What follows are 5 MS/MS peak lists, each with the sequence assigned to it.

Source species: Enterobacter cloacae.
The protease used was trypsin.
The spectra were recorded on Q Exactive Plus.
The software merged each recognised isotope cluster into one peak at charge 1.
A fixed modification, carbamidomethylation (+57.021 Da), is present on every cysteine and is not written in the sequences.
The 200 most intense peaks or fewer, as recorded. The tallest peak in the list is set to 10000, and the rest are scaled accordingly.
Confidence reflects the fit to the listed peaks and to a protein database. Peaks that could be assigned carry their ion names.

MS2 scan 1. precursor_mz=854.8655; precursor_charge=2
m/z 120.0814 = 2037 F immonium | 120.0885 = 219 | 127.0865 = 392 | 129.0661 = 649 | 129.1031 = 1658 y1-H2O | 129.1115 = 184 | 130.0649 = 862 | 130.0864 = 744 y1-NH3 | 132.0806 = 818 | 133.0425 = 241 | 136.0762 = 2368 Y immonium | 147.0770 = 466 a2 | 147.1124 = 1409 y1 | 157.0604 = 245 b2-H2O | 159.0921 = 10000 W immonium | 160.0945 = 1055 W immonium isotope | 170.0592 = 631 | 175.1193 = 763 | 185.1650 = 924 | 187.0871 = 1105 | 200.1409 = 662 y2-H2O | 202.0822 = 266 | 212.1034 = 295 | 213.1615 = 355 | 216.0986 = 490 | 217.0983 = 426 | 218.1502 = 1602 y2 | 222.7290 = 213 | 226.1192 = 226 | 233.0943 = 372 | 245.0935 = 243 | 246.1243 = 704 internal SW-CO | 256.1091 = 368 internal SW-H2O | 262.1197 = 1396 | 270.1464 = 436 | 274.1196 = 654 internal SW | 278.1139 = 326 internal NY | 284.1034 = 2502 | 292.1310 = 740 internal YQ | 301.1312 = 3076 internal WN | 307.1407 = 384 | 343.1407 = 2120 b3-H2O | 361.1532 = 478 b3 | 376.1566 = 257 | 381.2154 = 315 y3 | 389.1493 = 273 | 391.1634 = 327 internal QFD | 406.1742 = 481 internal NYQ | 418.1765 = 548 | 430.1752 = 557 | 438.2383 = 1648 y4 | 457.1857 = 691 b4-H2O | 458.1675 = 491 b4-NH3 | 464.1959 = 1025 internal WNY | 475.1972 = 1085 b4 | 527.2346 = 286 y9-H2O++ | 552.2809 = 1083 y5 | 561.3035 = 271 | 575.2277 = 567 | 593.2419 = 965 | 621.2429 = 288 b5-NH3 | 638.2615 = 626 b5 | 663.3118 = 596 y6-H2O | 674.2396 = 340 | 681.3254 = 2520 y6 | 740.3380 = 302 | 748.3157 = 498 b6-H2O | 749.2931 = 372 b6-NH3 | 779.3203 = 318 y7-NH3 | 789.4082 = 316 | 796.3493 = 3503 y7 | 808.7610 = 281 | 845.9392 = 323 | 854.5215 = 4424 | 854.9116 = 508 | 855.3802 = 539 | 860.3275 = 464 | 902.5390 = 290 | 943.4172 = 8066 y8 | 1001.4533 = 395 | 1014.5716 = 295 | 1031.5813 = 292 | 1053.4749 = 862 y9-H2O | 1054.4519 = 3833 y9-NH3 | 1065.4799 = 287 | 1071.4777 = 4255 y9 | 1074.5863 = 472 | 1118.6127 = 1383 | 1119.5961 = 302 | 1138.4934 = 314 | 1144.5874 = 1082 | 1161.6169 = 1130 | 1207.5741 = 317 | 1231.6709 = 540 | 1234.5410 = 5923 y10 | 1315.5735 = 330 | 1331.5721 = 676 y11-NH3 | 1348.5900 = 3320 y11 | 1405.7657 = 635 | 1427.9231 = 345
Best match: SSWNYQFDENGYAK
Posterior probability: 99%
Chemical formula: C77H101N19O26

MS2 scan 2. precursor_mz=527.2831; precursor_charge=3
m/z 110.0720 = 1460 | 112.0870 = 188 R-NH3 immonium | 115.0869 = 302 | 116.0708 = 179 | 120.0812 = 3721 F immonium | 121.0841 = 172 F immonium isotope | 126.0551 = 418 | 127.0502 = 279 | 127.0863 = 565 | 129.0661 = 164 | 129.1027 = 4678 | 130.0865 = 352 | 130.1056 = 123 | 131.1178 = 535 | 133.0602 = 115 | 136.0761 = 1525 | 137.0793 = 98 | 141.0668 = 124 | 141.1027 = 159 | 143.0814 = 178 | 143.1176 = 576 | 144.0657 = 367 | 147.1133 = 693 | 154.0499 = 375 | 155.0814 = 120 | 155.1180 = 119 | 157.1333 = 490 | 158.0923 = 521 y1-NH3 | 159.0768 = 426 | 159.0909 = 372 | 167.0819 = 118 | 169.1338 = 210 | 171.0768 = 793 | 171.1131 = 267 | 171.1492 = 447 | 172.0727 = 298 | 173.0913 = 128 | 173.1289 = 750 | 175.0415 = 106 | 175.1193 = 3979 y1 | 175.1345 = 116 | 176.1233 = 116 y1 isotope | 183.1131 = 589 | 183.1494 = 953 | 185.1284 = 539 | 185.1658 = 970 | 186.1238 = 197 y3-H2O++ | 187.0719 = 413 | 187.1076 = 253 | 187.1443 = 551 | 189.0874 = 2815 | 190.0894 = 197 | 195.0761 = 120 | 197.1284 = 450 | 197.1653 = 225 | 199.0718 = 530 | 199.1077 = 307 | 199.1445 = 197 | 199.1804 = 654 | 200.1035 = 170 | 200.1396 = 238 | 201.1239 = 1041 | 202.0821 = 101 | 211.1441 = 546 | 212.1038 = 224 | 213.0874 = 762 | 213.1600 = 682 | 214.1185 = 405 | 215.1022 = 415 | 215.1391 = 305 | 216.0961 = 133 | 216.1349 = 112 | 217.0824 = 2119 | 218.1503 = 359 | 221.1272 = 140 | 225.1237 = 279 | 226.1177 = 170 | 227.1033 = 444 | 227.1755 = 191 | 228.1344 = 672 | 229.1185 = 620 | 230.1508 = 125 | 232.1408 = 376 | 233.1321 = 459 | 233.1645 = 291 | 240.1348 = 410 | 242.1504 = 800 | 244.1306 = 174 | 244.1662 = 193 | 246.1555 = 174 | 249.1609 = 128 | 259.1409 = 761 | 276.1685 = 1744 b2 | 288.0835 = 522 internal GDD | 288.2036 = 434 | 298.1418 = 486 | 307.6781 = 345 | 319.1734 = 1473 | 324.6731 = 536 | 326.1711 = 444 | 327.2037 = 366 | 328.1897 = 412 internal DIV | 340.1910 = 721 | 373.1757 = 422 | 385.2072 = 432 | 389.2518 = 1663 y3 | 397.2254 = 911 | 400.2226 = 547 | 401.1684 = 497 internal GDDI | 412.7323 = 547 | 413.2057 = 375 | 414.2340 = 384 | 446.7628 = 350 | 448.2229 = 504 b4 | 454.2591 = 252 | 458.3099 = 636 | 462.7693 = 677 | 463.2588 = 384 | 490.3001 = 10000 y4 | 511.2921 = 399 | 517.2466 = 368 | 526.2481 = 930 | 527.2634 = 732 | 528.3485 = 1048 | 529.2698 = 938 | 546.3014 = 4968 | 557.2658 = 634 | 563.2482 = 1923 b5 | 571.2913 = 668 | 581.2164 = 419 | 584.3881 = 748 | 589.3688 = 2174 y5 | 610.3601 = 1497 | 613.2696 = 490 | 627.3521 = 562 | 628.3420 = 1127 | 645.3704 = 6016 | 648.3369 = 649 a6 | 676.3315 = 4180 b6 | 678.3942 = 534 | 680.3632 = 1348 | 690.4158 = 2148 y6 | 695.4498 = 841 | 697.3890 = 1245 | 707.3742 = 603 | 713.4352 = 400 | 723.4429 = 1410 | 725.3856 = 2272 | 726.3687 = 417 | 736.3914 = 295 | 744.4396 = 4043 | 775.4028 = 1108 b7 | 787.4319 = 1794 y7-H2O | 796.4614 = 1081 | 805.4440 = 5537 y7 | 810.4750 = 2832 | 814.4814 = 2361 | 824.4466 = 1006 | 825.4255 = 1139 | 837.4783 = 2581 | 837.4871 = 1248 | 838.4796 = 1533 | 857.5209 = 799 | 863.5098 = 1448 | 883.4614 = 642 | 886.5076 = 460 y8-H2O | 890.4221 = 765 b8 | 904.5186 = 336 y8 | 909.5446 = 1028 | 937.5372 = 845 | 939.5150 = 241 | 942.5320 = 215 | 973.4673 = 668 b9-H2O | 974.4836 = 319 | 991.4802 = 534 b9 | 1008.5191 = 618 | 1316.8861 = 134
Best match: FKGDDIVDTVTLTR
Posterior probability: 98%
Chemical formula: C69H114N18O24

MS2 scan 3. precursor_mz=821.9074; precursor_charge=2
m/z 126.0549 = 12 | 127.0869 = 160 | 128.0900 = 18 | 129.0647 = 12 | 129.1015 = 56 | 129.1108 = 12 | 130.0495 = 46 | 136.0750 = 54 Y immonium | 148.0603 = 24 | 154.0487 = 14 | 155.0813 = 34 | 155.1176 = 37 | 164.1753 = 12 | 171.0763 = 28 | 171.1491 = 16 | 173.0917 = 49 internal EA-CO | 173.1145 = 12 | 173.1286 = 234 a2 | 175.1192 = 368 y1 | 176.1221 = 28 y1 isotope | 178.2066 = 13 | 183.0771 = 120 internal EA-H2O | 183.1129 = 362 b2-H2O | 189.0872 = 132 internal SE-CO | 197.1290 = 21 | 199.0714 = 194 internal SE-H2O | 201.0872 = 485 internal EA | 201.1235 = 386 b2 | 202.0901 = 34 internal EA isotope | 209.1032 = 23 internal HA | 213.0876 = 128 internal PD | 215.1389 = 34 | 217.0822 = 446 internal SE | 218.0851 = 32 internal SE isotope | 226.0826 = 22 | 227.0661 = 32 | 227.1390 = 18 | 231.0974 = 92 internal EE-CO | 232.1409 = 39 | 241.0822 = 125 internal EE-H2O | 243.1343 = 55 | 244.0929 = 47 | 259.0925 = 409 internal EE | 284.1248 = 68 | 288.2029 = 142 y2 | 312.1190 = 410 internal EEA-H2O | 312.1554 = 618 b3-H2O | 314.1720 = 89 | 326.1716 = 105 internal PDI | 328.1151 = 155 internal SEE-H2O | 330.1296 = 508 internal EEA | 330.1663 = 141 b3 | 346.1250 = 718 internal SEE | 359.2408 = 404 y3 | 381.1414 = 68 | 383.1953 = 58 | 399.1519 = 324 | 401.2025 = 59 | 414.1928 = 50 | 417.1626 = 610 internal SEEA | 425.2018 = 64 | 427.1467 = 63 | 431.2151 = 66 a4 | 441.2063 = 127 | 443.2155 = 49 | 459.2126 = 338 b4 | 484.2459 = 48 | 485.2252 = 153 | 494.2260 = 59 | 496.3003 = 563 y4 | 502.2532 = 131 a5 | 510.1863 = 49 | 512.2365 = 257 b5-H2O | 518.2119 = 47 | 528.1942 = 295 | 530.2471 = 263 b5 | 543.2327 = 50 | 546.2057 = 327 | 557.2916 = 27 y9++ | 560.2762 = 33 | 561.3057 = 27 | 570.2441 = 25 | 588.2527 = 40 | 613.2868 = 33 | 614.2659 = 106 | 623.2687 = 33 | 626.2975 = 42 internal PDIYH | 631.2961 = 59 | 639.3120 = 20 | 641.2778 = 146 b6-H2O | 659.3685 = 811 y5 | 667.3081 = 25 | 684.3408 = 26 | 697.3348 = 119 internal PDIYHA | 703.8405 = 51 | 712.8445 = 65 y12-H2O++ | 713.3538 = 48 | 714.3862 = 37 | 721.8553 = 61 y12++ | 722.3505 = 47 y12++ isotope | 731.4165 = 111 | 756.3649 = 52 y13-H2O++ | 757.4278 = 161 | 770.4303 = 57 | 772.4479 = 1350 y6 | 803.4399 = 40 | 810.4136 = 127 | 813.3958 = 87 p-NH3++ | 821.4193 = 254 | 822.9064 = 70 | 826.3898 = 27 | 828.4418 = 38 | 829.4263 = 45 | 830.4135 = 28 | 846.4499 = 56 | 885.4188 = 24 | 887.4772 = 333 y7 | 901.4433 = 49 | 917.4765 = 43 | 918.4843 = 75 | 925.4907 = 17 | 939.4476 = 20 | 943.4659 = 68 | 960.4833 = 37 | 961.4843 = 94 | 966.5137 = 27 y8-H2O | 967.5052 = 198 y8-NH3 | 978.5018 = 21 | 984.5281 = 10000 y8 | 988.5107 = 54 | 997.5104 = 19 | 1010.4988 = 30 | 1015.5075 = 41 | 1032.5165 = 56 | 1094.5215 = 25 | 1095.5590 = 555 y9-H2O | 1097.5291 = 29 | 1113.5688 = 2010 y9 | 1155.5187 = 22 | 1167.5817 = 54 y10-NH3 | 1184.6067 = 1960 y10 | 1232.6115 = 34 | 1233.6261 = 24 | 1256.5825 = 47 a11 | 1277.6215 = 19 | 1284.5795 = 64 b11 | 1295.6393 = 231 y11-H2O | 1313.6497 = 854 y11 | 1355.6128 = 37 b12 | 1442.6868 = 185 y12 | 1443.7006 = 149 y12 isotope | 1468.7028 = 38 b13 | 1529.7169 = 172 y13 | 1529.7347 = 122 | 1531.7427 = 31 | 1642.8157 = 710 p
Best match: LSEEAEPDIYHAIR
Posterior probability: 99%
Chemical formula: C72H111N19O25
From protein: Phosphoenolpyruvate carboxykinase (ATP) (pckA, A0A7H8UF46)

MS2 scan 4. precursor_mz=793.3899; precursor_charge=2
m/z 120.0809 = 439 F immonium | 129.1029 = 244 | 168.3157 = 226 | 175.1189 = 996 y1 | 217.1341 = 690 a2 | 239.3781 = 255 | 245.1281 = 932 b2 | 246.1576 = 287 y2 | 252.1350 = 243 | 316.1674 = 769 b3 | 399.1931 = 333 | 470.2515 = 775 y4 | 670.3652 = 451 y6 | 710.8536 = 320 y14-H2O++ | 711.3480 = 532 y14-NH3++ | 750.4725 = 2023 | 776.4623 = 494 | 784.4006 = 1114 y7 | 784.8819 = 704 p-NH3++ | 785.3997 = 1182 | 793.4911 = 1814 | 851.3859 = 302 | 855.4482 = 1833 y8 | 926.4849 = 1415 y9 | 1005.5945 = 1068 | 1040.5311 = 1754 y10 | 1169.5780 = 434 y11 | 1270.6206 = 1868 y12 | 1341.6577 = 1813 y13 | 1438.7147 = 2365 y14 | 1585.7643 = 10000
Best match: FPATENAANTVSHAR
Posterior probability: 99%
Chemical formula: C67H104N22O23

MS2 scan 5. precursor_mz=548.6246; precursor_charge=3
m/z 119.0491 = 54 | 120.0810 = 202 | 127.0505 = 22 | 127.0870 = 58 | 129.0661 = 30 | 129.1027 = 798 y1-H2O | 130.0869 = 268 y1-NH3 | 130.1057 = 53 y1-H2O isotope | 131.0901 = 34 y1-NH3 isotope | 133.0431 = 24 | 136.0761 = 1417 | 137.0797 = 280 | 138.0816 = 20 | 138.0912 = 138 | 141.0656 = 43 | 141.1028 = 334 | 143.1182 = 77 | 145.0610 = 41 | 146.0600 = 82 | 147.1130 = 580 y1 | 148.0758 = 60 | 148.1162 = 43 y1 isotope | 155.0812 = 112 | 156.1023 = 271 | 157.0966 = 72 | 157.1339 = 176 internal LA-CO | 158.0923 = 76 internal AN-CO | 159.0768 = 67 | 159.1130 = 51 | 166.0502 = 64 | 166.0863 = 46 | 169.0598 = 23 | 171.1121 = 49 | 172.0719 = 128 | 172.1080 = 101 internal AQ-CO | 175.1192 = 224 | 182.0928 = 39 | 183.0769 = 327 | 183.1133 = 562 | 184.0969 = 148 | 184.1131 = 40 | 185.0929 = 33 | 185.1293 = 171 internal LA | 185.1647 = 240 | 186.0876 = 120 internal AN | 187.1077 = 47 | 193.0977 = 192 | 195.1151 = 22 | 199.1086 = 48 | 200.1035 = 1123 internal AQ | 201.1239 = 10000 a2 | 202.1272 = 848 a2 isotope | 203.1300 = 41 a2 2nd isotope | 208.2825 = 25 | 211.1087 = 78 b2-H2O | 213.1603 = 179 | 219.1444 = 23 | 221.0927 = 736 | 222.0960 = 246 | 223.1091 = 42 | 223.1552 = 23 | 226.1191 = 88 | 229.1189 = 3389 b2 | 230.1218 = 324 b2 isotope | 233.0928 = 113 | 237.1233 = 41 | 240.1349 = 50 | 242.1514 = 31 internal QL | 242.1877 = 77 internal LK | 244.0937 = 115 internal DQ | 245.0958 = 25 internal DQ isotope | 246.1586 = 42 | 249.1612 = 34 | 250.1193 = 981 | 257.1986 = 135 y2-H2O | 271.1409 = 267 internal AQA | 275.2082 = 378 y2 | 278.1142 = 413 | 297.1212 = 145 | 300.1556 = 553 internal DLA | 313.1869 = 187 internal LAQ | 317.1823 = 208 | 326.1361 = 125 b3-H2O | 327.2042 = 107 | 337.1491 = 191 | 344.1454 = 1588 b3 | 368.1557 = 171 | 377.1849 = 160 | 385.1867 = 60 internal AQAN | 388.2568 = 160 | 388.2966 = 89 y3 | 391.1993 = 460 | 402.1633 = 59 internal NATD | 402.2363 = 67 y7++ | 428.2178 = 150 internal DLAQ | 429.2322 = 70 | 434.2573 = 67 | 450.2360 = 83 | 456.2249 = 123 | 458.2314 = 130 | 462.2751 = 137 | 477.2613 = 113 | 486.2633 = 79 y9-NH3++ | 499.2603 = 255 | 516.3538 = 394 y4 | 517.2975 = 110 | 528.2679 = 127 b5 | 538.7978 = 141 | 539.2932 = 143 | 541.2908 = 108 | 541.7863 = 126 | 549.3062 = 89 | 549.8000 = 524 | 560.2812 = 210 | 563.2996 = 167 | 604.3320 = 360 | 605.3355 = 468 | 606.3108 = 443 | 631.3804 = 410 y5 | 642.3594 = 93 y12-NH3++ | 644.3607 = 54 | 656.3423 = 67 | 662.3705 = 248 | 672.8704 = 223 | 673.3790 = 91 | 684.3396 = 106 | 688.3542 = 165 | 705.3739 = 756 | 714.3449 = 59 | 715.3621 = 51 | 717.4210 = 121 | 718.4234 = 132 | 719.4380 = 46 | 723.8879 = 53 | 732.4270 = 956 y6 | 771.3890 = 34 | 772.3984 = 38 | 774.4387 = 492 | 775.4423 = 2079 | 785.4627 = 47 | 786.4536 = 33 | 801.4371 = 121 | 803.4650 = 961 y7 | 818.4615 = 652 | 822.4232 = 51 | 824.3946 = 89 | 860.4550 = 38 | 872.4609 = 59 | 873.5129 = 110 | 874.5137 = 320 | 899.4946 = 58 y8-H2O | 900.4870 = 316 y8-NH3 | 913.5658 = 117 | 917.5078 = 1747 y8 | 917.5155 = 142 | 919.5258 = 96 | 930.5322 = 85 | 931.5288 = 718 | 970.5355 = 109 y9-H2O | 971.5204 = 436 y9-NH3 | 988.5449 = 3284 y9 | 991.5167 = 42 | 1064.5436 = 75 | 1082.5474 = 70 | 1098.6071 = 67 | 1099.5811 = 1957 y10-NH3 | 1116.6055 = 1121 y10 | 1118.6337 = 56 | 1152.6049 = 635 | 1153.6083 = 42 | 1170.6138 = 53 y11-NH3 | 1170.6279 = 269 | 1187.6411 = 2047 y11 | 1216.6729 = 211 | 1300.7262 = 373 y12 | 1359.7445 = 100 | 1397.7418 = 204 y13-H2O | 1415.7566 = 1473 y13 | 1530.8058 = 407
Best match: DLDLAQANATDQLKK
Posterior probability: 99%
Chemical formula: C69H118N20O26
From protein: ATP synthase subunit b (atpF, A0A144TNG0)